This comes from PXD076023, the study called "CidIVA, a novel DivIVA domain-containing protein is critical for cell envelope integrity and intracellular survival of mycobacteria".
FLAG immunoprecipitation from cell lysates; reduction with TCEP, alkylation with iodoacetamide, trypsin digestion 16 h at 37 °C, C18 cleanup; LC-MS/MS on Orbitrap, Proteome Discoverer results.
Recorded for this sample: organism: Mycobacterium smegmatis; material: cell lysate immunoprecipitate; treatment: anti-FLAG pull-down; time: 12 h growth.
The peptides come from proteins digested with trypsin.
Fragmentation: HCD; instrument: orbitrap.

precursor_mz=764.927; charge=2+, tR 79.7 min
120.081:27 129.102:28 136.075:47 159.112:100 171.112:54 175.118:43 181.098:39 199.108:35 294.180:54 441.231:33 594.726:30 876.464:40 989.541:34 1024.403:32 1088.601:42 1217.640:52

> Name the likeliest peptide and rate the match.
- PTIEVLQQAQFVR (prob. 99%)

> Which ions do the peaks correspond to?
m/z 120.081: imm F
m/z 171.112: a2
m/z 175.118: y1
m/z 181.098: b2-H2O
m/z 199.108: b2
m/z 294.180: b3-H2O
m/z 441.231: b4
m/z 876.464: y7
m/z 989.541: y8
m/z 1088.601: y9
m/z 1217.640: y10

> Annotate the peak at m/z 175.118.
You are looking at y1 at m/z 175.118, which corresponds to the last residue (R), charge 1+.

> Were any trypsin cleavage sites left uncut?
No, none.